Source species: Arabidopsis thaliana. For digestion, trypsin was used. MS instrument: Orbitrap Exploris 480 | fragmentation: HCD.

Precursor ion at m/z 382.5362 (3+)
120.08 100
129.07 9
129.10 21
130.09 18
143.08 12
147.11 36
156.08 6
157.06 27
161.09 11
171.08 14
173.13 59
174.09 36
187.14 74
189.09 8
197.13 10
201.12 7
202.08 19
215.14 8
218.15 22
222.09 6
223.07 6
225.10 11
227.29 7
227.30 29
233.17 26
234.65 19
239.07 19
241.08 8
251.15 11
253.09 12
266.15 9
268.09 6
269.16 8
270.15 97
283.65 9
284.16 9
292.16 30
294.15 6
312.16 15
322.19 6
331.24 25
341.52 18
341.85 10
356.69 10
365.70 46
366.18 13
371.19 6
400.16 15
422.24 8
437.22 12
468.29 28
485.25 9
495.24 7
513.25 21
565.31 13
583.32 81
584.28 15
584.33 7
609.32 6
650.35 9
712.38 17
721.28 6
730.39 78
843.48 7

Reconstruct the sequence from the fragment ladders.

The precursor has m/z 382.5362 and charge 3+, which gives a neutral mass of 1144.587 Da.

y ladder from the C-terminus, baseline water + proton = 19.018:
y1 147.11: +128.09 = K
y2 218.15: +71.04 = A
y3 331.24: +113.09 = L/I
y4 468.29: +137.05 = H
y5 583.32: +115.03 = possibly D
y6 730.39: +147.07 = F
y7 843.48: +113.09 = L/I
From the end of the y ladder to the whole peptide (MH+): 302.11 = a stretch of undetermined residues

Result: [302.11]LF[115.03]HLAK, incomplete where a mass is shown. Read L as L or I.

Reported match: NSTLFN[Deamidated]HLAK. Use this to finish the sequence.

- NST: calculated 302.123, observed 302.11
- N[Deamidated]: calculated 115.027, observed 115.03
Peptide mass: 1144.588 Da (calculated).

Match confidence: firm, 99%
What each peak is: 120.08 [Imm-F]; 583.32 [y5]; 730.39 [y6]; 187.14 [int. TL-CO]; 365.70 [y6^2+]; 174.09 [a2]; 147.11 [y1]; 292.16 [y5^2+]; 468.29 [y4]; 331.24 [y3]; 218.15 [y2]; 513.25 [int. LFN[Deamidated]H]; 129.10 [y1-H2O]; 202.08 [b2]; 234.65 [y4^2+]; 130.09 [y1-NH3]; 400.16 [int. FN[Deamidated]H]; 171.08 [int. ST-H2O]; 366.18 [int. N[Deamidated]HL]; 437.22 [int. N[Deamidated]HLA]; 253.09 [int. N[Deamidated]H]; 251.15 [int. HL]; 161.09 [int. ST-CO]; 225.10 [int. N[Deamidated]H-CO]; 197.13 [int. TL-H2O]; 283.65 [y5-NH3^2+]; 215.14 [int. TL]; 422.24 [y7^2+]; 189.09 [int. ST]; 201.12 [y2-NH3]; 843.48 [y7]; 322.19 [int. HLA]